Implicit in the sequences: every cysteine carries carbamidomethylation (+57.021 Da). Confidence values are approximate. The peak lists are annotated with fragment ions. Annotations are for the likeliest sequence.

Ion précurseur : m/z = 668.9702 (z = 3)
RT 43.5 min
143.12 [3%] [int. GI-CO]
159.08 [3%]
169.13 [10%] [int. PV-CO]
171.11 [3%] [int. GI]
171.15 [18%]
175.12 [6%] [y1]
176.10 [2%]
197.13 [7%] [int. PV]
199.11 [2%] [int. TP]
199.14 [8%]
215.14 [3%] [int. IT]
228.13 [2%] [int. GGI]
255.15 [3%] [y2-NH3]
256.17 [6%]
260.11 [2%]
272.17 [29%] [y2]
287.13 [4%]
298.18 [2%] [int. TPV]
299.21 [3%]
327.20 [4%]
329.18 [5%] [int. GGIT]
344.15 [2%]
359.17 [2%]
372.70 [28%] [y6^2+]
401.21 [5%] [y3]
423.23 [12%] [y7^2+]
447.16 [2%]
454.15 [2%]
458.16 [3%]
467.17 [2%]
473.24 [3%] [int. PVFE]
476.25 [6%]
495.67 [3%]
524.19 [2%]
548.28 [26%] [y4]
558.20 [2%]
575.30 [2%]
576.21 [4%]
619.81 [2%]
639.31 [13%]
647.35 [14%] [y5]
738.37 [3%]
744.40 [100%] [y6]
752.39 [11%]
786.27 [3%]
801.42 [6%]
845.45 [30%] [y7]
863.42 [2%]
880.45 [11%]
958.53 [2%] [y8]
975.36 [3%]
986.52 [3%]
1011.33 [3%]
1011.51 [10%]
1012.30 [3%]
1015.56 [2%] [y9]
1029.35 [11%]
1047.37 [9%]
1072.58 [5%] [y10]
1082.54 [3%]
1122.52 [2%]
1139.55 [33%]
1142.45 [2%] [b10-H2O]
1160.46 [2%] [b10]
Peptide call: (ac)-QGCEWTEGGITPVFEPR
ID confidence: 90%
Modifications: acetylation on the N-terminus | Formula: C88H129N23O29S | Calculated mass: 2003.9047 Da | Precursor mass error: -8.0 ppm | Share of listed intensity explained: 59% | Cleavages seen: 10 of 16 | From protein: Sedoheptulokinase (SHPK, Q9UHJ6)

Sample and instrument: Sample organism: Homo sapiens. Peptide fragmentation: HCD.